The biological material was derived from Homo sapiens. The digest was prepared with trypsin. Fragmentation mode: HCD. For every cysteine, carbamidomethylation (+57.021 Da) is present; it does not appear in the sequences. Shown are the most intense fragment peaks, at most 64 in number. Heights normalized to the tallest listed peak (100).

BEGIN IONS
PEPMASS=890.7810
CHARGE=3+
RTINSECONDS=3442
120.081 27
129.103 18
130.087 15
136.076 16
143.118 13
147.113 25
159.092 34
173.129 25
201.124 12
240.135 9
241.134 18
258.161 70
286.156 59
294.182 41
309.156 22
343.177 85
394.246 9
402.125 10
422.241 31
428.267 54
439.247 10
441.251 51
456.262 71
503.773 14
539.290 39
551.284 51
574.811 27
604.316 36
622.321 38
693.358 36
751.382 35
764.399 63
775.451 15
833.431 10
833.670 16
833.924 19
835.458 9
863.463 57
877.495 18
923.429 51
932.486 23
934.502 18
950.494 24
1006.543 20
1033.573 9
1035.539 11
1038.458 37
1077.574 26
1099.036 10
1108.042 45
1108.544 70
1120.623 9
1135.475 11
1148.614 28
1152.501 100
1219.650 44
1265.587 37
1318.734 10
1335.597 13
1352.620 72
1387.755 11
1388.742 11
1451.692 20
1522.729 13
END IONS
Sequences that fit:
#1 WVGLPPNIEAAAVSLNDGDFYFFK	0.99
Molecular formula: C128H180N28O35 | Error: +1.7 ppm | Explained intensity: 75% | Species: Homo sapiens | Observed mass: 2669.321 Da | Stretches of unproven order: W1-V2, P5-I8, G18-D19
Peak assignments: 1152.501 = y9, 343.177 = b3, 1352.620 = y11, 456.262 = b4, 258.161 = a2, 1108.544 = y20(2+) 13C, 286.156 = b2, 428.267 = a4, 923.429 = y7, 551.284 = int PPNIE, 441.251 = y3, 1108.042 = y20(2+), 1219.650 = b12, 294.182 = y2, 622.321 = int PPNIEA, 1038.458 = y8, 1265.587 = y10, 604.316 = y4, 751.382 = y5, 159.092 = immonium W, 422.241 = int LPPN, 1148.614 = b11, 120.081 = immonium F, 1077.574 = b10, 147.113 = y1, 173.129 = int SL-CO, 309.156 = int PPN, 1006.543 = b9, 1451.692 = y12, 877.495 = b8, 129.103 = y1-H2O, 136.076 = immonium Y, 130.087 = y1-NH3, 1335.597 = y11-NH3, 1522.729 = y13, 201.124 = int SL, 1135.475 = y9-NH3, 402.125 = int NDGD, 1099.036 = y20-H2O(2+), 1120.623 = a11